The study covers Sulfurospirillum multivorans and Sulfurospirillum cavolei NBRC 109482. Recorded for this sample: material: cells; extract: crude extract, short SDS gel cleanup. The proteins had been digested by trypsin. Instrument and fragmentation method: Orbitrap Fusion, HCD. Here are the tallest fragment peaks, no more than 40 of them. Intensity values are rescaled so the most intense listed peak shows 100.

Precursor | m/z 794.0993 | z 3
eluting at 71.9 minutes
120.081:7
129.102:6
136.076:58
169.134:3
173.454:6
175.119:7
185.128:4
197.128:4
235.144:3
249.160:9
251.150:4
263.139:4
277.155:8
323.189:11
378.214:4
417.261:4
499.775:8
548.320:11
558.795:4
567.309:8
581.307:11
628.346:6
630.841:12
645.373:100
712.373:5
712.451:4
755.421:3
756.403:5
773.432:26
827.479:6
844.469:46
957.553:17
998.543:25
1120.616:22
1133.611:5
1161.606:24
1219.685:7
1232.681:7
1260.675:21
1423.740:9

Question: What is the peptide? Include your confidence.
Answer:
1. FLRPVVDNGYVYLAQPPLYR - confident

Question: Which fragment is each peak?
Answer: 120.081 Imm-F | 136.076 Imm-Y | 169.134 PV-CO internal | 175.119 y1 | 185.128 LA internal | 197.128 PV internal | 235.144 YV-CO internal | 249.160 YL-CO internal | 263.139 YV internal | 277.155 YL internal | 323.189 y5(2+) | 417.261 b3 | 499.775 b9(2+) | 548.320 y4 | 581.307 b10(2+) | 628.346 y5-NH3 | 630.841 b11(2+) | 645.373 y5 | 712.373 b12(2+) | 712.451 b6 | 756.403 y6-NH3 | 773.432 y6 | 827.479 b7 | 844.469 y7 | 957.553 y8 | 998.543 b9 | 1120.616 y9 | 1133.611 a10 | 1161.606 b10 | 1219.685 y10 | 1232.681 a11 | 1260.675 b11 | 1423.740 b12

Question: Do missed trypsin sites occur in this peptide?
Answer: Zero.

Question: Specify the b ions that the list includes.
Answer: b3, b6, b7, b9, b10, b11 and b12.

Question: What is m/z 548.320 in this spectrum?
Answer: That peak, m/z 548.320, is y4: the last 4 residues (PLYR), charge 1+.